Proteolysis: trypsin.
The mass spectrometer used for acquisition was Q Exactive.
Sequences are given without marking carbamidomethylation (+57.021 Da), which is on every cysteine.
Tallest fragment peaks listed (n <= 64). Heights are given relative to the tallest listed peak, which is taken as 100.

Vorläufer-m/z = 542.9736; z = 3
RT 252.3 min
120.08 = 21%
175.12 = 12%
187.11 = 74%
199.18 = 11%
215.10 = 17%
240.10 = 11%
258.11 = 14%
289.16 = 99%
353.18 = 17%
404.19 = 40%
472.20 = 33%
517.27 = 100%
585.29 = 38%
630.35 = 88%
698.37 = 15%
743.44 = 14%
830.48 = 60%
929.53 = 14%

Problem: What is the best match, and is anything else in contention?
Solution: DVEQLLVSLILDNR (0.99)

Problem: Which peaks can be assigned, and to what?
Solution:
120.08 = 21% n/a
175.12 = 12% y1
187.11 = 74% a2
199.18 = 11% n/a
215.10 = 17% b2
240.10 = 11% internal EQ-H2O
258.11 = 14% internal EQ
289.16 = 99% y2
353.18 = 17% n/a
404.19 = 40% y3
472.20 = 33% b4
517.27 = 100% y4
585.29 = 38% b5
630.35 = 88% y5
698.37 = 15% b6
743.44 = 14% y6
830.48 = 60% y7
929.53 = 14% y8

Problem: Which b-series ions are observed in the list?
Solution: b2, b4, b5 and b6.

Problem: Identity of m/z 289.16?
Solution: mz=289.16; ion=y2; description=the last 2 residues (NR), charge 1+

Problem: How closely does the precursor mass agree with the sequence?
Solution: Theoretical m/z = 542.9736, thus error = +0.1 ppm.

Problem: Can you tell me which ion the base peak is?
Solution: You are looking at y4 at m/z 517.27, which corresponds to the last 4 residues (LDNR), charge 1+.